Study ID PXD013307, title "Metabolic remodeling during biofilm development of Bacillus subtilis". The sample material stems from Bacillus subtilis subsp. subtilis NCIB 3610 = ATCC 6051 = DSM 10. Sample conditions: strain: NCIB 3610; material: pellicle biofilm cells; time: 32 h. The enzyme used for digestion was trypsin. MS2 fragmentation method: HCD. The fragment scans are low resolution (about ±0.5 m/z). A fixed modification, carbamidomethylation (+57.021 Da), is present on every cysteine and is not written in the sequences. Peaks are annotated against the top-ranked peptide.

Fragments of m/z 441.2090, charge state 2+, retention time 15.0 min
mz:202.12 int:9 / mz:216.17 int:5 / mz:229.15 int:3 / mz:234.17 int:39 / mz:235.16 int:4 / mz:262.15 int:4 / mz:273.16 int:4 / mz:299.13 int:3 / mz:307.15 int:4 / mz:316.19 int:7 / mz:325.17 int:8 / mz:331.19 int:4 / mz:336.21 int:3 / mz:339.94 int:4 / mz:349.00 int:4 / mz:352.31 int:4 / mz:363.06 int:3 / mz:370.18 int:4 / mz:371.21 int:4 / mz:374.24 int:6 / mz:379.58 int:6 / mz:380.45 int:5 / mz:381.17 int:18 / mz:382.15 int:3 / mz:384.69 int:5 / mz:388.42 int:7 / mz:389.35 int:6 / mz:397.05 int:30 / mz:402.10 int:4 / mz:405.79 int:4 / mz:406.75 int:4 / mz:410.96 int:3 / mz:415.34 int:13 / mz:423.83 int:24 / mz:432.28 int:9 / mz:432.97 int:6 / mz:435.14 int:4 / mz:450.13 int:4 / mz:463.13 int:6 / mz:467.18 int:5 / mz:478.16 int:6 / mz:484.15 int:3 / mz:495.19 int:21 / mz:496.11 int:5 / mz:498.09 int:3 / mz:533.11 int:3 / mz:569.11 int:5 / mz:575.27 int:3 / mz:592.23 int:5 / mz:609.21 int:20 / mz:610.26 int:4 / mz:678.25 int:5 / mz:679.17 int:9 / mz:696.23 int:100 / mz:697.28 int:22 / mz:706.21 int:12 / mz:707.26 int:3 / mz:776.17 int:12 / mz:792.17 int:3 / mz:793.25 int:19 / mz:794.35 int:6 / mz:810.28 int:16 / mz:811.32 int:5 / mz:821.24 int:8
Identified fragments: 234.17 [y2 +SK], 381.17 [y3 +F], 495.19 [y4 +N], 609.21 [y5 +N], 696.23 [y6 +S], 810.28 [y7 +N], 273.16 [b3 +ANS], 478.16 [y4-NH3], 592.23 [y5-NH3], 678.25 [y6-H2O], 679.17 [y6-NH3], 793.25 [y7-NH3], 484.15 [b5-NH3], 432.28 [prec-H2O++], 382.15 [y3 isotope], 496.11 [y4 isotope], 610.26 [y5 isotope], 697.28 [y6 isotope], 794.35 [y7-NH3 isotope], 811.32 [y7 isotope]
Matches:
  ANSNNFSK | very strong
Modified residues: none
Chemical formula: C36H56N12O14
Monoisotopic mass: 880.4039 Da
Mass error: -0.5 ppm
Matched intensity: 54%
Bond coverage: 6 of 7
Taxon: Bacillus subtilis
Observed mass: 880.403 Da
Residues the ladder does not order: S7-K8